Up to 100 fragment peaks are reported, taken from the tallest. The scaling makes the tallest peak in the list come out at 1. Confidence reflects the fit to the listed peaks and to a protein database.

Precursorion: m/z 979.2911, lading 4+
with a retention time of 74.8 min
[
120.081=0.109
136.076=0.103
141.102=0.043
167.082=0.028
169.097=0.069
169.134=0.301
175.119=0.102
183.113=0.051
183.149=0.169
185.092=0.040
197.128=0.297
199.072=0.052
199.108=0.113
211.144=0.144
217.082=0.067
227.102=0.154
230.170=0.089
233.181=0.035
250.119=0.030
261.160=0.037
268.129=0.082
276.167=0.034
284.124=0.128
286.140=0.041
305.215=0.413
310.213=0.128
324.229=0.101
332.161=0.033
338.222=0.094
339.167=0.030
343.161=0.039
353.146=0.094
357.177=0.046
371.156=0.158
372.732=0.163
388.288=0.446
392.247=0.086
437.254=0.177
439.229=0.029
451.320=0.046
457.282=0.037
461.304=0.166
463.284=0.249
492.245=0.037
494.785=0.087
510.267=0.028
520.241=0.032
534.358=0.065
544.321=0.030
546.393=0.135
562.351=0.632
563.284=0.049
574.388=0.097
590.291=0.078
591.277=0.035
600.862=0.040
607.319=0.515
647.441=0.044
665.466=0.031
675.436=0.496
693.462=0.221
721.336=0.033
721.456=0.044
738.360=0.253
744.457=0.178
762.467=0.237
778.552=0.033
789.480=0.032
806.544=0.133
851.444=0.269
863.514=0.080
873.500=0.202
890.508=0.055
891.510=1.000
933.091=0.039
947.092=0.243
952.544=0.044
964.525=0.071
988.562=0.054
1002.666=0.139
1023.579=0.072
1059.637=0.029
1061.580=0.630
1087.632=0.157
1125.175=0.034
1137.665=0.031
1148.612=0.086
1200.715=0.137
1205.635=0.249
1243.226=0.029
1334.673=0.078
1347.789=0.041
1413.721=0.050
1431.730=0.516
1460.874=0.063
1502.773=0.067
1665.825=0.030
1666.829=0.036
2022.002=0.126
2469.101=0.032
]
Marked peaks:
- y1, 175.12
- y2, 276.17
- y3, 439.23
- y4, 510.27
- y5, 607.32
- y6, 738.36
- y7, 851.44
- y8, 964.53
- y9, 1061.58
- y10, 1148.61
- y11, 1205.64
- y12, 1334.67
- y13, 1431.73
- y14, 1502.77
- y15, 1665.83
- y19, 2022.00
- b1, 392.25
- b2, 463.28
- b3, 562.35
- b4, 675.44
- b5, 762.47
- b6, 891.51
- b7, 988.56
- b8, 1087.63
- b9, 1200.72
- b10, 1347.79
- b11, 1460.87
- b12++, 947.09
- b16++, 1125.18
- y5-NH3, 590.29
- y6-NH3, 721.34
- y13-H2O, 1413.72
- b5-H2O, 744.46
- b6-H2O, 873.50
- a3, 534.36
- a4, 647.44
- a6, 863.51
- a8, 1059.64
- int. AP-CO, 141.10
- int. PS-H2O, 167.08
- int. AP, 169.10
- int. PV-CO, 169.13
- int. PI-CO, 183.15
- int. PS, 185.09
- int. PV, 197.13
- int. SE-H2O, 199.07
- int. EP-CO, 199.11
- int. PI, 211.14
- int. SE, 217.08
- int. EP, 227.10
- int. LF, 261.16
- int. PST-H2O, 268.13
- int. PEG, 284.12
- int. PST, 286.14
- int. PVL, 310.21
- int. PIL, 324.23
- int. YAP, 332.16
- int. PSTA, 357.18
- int. PEGS, 371.16
- int. PVLF, 457.28
- int. PSTAY, 520.24
- int. LK(tmtpro), 546.39
- int. PSTAYA, 591.28
- int. FLK(tmtpro), 693.46
- int. LFLK(tmtpro), 806.54
- int. PVLFLK(tmtpro), 1002.67
- immonium F, 120.08
- immonium Y, 136.08
- cleaved tag, 305.22
- y15 iso1, 1666.83
Best match: (tmtpro)-SAVLSEPVLFLK(tmtpro)PSTAYAPEGSPILMPAYTR (confidence 99%)
Elemental formula: C169[13C]14H291N37[15N]4O50S
Intensity explained: 83%
Bonds covered: 27 of 30
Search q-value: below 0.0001
From protein: Oxaloacetate tautomerase FAHD1, mitochondrial (FAHD1, Q6P587)
Location: 33-63
Measured neutral mass: 3913.135 Da
Order not shown by the fragments: P13-A16

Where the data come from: Source species: Homo sapiens. Sample details: strain: LNCaP; material: nuclear lysate. Proteins were subjected to digestion with trypsin. Mass spectrometer Orbitrap Exploris 480, fragmentation HCD.